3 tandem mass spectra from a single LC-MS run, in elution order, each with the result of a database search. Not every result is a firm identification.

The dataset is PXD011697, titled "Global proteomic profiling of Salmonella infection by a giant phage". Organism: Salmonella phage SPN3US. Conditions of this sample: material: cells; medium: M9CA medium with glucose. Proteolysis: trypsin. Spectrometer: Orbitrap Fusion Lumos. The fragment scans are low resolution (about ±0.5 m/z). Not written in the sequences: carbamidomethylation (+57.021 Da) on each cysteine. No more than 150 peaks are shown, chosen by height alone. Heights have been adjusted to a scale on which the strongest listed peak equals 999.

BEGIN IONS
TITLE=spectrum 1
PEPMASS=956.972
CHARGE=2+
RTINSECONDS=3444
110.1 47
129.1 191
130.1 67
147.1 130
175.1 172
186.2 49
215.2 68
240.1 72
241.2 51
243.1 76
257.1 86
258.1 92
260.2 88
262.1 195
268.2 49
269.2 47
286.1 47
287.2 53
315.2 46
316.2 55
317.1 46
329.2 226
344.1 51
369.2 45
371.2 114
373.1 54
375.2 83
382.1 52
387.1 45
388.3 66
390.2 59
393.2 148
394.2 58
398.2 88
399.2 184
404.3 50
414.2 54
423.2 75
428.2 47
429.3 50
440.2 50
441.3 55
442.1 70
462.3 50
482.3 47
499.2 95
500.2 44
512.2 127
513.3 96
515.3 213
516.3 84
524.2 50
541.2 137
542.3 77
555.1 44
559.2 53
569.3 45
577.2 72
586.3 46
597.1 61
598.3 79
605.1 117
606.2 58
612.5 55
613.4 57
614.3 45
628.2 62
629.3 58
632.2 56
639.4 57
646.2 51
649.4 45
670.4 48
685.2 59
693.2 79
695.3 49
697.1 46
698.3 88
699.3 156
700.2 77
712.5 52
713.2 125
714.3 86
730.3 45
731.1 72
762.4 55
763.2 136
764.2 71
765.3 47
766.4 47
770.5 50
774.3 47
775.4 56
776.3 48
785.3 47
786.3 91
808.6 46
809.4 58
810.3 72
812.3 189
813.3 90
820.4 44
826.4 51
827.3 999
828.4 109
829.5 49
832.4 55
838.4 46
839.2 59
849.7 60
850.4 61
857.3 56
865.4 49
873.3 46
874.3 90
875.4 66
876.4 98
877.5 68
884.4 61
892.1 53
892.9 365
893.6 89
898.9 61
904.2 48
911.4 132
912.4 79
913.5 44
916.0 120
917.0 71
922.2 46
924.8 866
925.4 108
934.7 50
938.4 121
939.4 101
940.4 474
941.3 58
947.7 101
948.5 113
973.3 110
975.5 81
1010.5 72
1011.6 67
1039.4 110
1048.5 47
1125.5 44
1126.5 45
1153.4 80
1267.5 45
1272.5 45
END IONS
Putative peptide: LEQQM(ox)NNVLPW(diox)LHSR
Match confidence: 85%
Alternatives: another sequence or form [15%]
Chemical formula: C82H129N25O26S
Order taken from the database: L1-E2
Matched peaks: y1 at 175.1 | a2 at 215.2 | b2 at 243.1 | y2 at 262.1 | b3 at 371.2 | y3-NH3 at 382.1 | y3 at 399.2 | b4 at 499.2 | y4 at 512.2 | b5-H2O at 628.2 | b5 at 646.2 | y5-NH3 at 713.2 | y5 at 730.3 | y6-NH3 at 810.3 | y6 at 827.3 | y6 isotope at 828.4 | b7-NH3 at 857.3 | b7 at 874.3 | y7 at 940.4 | y7 isotope at 941.3 | parent-H2O²⁺ at 947.7 | b8 at 973.3 | y8 at 1039.4 | y9 at 1153.4 | y10 at 1267.5

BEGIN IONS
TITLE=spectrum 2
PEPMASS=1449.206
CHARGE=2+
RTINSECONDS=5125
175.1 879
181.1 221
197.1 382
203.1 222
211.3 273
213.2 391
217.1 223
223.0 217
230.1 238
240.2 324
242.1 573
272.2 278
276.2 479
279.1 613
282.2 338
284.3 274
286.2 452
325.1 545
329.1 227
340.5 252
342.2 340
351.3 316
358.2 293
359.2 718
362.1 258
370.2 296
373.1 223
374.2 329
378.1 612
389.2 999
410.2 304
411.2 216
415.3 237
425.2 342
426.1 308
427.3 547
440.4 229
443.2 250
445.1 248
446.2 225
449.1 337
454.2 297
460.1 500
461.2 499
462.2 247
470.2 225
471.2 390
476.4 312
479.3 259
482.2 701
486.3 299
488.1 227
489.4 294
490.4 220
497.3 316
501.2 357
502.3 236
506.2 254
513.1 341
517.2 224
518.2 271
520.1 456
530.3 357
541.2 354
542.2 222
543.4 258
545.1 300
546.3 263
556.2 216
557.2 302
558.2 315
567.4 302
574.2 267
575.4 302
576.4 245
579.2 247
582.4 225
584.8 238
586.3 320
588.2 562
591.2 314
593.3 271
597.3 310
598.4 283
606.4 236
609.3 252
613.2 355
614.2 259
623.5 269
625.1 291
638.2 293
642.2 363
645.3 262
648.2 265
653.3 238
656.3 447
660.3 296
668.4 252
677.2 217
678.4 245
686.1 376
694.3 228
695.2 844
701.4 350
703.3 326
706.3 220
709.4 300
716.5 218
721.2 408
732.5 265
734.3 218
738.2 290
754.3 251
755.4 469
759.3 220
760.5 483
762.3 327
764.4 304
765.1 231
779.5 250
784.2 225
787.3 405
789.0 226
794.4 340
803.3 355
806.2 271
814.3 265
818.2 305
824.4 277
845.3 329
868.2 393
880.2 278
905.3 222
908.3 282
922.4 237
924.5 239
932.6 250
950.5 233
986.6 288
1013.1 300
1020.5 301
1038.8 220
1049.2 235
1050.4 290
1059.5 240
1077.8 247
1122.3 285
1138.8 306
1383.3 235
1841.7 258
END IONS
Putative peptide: LQM(ox)MVYTTAPALQFYSGNYLAGTPSR isolated at M+1
Match confidence: 60%
Alternatives: LQMM(ox)VYTTAPALQFYSGNYLAGTPSR isolated at M+1 [15%]; another sequence or form [25%]
Matched peaks (first sequence): y1 at 175.1 | b2 at 242.1 | y3 at 359.2 | b3 at 389.2 | y4-NH3 at 443.2 | y4 at 460.1 | y5 at 517.2 | b4 at 520.1 | y6 at 588.2 | y7 at 701.4 | a6 at 754.3 | b6-H2O at 764.4

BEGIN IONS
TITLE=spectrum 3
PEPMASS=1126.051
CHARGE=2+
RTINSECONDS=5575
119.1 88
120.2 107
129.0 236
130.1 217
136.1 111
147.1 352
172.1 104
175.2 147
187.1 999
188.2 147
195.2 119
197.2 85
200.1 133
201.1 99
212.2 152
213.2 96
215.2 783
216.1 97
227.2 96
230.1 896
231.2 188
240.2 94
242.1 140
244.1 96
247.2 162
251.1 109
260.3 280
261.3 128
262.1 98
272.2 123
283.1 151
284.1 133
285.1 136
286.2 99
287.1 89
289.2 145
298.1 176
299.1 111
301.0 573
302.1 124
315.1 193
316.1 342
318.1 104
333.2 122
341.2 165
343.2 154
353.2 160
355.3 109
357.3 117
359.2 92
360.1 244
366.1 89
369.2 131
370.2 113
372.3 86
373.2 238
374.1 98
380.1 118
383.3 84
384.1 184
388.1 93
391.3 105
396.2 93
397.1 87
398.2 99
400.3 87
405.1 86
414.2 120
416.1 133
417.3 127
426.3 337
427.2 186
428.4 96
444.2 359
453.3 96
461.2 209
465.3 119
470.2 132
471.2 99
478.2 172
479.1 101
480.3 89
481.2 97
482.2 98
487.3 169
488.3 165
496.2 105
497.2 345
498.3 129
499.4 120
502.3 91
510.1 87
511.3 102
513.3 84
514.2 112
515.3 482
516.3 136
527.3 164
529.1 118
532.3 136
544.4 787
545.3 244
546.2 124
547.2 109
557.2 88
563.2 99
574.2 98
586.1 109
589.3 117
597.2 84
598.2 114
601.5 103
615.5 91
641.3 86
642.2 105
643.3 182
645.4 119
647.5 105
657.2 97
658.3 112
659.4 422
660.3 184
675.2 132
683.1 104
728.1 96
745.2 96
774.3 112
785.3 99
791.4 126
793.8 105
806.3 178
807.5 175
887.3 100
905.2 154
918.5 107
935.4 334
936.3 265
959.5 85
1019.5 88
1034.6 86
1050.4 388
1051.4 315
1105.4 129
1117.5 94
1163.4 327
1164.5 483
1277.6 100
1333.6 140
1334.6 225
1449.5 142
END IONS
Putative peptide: TITQACQN(deam)GILDEFDGNLLK
Match confidence: 90%
Alternatives: TITQACQ(deam)NGILDEFDGNLLK [5%]
Chemical formula: C96H155N25O35S
Order taken from the database: T1-I2, Q7-N8, G9-I10
Matched peaks (first sequence): Imm-F at 120.2 | y1 at 147.1 | a2 at 187.1 | b2 at 215.2 | y2-H2O at 242.1 | y2 at 260.3 | b3-H2O at 298.1 | b3 at 316.1 | y3-H2O at 355.3 | y3 at 373.2 | b4-H2O at 426.3 | b4 at 444.2 | y4-NH3 at 470.2 | y4 at 487.3 | b5-H2O at 497.2 | b5 at 515.3 | b5 isotope at 516.3 | y5-NH3 at 527.3 | y5 at 544.4 | y5 isotope at 545.3 | y6-H2O at 641.3 | b6-H2O at 657.2 | b6-NH3 at 658.3 | y6 at 659.4 | y6 isotope at 660.3 | b6 at 675.2 | b7-H2O at 785.3 | y7 at 806.3 | y8 at 935.4 | y9 at 1050.4 | y9 isotope at 1051.4 | y10 at 1163.4 | y12 at 1333.6